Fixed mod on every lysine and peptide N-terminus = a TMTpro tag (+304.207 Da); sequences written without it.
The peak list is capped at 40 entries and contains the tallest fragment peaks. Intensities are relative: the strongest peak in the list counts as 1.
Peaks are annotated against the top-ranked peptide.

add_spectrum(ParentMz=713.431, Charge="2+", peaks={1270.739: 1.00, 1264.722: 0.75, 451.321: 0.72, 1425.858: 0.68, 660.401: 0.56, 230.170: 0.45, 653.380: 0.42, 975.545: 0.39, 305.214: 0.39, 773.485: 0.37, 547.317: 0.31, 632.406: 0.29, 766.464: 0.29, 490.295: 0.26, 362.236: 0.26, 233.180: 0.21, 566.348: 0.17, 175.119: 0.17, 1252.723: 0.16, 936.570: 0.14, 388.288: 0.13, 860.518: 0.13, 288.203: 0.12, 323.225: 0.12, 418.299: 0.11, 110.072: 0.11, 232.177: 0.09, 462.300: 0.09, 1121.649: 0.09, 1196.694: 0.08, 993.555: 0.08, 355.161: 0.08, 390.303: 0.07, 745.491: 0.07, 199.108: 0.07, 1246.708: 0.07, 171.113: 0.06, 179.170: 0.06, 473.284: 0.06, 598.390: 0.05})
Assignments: 451.32 is y1+ +K; 566.35 is y2+ +D; 653.38 is y3+ +S; 766.46 is y4+ +L; 936.57 is y6+ +GL; 362.24 is b1+ +G; 490.30 is b2+ +Q; 547.32 is b3+ +G; 660.40 is b4+ +L; 773.49 is b5+ +L; 860.52 is b6+ +S; 975.55 is b7+ +D; 462.30 is a2+; 632.41 is a4+; 745.49 is a5+; 1425.86 is p+; 171.11 is int(GL); 305.21 is whole tag
Rank 1: GQGLLSDK
How sure: confident
PTMs: only the fixed ones; Chemical formula: C50[13C]14H110N12[15N]4O19; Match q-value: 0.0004; Protein: Serine/threonine/tyrosine-interacting-like protein 2 (STYXL2, Q5VZP5); Order not fixed by the main ion series: none

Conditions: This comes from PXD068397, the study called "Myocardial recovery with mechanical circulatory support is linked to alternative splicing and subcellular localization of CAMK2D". Taxonomy: Homo sapiens. Proteins were proteolysed with trypsin. Instrument: Q Exactive HF-X. Multiply charged fragments may be listed at their singly charged m/z, since the data were charge-deconvoluted.